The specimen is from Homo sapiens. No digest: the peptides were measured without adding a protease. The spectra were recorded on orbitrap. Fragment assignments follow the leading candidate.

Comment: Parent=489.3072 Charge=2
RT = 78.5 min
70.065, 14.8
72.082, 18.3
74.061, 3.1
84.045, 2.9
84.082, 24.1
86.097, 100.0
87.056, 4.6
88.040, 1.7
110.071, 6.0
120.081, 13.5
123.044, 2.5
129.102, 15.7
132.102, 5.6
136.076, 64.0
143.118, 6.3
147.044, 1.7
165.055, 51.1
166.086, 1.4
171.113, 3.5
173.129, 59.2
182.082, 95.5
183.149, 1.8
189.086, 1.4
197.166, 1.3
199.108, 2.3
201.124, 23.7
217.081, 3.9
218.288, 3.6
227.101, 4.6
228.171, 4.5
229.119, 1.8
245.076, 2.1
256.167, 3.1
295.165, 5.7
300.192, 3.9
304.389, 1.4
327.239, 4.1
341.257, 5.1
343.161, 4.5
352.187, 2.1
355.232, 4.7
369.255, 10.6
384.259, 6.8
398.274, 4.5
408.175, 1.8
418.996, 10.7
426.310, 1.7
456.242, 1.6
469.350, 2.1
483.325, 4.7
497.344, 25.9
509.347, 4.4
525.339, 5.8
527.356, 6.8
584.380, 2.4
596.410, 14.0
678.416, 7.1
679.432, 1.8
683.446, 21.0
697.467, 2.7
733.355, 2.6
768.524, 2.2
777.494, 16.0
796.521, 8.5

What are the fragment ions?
{"182.082": "y1", "295.165": "y2", "352.187": "y3", "678.416": "y6", "777.494": "y7", "201.124": "b2", "300.192": "b3", "527.356": "b5", "683.446": "b7", "509.347": "b5-18", "173.129": "a2", "143.118": "int GL-28", "171.113": "int GL", "228.171": "int VK", "256.167": "int VVG", "327.239": "int VKV", "341.257": "int LVK", "384.259": "int KVVG", "426.310": "int VKVV", "72.082": "V immonium", "84.082": "K-17 immonium", "86.097": "L/I immonium", "136.076": "Y immonium"}

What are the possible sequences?
- SLVKVVGLY 0.99

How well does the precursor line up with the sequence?
From the calculated m/z, 489.3051, an error of +4.2 ppm follows.

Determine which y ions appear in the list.
y1, y2, y3, y6 and y7.

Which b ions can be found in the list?
b2, b3, b5 and b7.